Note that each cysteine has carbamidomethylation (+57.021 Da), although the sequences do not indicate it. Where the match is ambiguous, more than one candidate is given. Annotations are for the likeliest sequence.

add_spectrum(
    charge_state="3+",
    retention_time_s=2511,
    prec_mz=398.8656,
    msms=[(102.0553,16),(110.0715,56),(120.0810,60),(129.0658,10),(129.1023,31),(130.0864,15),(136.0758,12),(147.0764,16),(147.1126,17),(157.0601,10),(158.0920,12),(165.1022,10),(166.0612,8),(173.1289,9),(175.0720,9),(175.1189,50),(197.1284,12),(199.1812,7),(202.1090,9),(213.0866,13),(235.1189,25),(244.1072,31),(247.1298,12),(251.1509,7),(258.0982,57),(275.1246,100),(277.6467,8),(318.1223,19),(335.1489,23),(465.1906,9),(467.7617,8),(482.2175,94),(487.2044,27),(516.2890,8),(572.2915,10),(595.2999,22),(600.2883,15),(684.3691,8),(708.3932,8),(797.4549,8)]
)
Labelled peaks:
* 175.1189 = y1 +R
* 335.1489 = y2 +C
* 482.2175 = y3 +F
* 595.2999 = y4 +I
* 275.1246 = b2 +HH
* 487.2044 = b4 +PD
* 244.1072 = b4^2
* 600.2883 = b5 +L
* 158.0920 = y1-NH3
* 318.1223 = y2-NH3
* 465.1906 = y3-NH3
* 247.1298 = a2
* 572.2915 = a5
* 213.0866 = int(PD)
* 235.1189 = int(HP)
* 110.0715 = H immonium
* 120.0810 = F immonium
Likeliest peptide: HHPDLIFCR, strong, 90%
Mods: only the fixed ones | Formula: C53H79N17O13S | Calculated mass: 1193.5764 Da | Mass error: -1.2 ppm | Matched intensity: 66% | Backbone bonds with an ion: 6 of 8 | Order not fixed by the main ion series: P3-D4

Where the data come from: Source organism: Homo sapiens. Recorded for this sample: material: colon tissue; method: LC-MS/MS, Q Exactive HF. The spectra were recorded with HCD fragmentation.